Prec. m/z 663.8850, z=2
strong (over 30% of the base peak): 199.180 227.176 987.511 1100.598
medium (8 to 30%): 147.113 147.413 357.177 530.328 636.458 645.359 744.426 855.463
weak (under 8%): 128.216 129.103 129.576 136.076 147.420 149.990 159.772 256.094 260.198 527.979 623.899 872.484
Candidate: LLIDQVDAQALK
Match probability: 0.99
Not ruled out: -
Modifications: none
Calculated monoisotopic mass: 1325.7555 Da
Precursor error: -0.0 ppm
Explained intensity: 81%
Cleavages seen: 8 of 11
Protein: Bifunctional glutamate/proline--tRNA ligase (LOC113498448, A0A7E5W0U1)
Fragment annotation: 147.113 [y(1)], 260.198 [y(2)], 530.328 [y(5)], 645.359 [y(6)], 744.426 [y(7)], 872.484 [y(8)], 987.511 [y(9)], 1100.598 [y(10)], 227.176 [b(2)], 129.103 [y(1)-H2O], 855.463 [y(8)-NH3], 199.180 [a(2)], 357.177 [int(IDQ)]

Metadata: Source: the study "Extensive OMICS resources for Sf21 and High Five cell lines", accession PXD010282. The study covers Spodoptera frugiperda and Trichoplusia ni. Experimental condition: strain: High Five; material: cells; extract: tryptic peptides, high pH reversed-phase prefractionated; method: MaxQuant Andromeda peak list, HCD FTMS. The protein sample was treated with trypsin for digestion. Charge deconvolution was applied to those fragments whose charge was readable.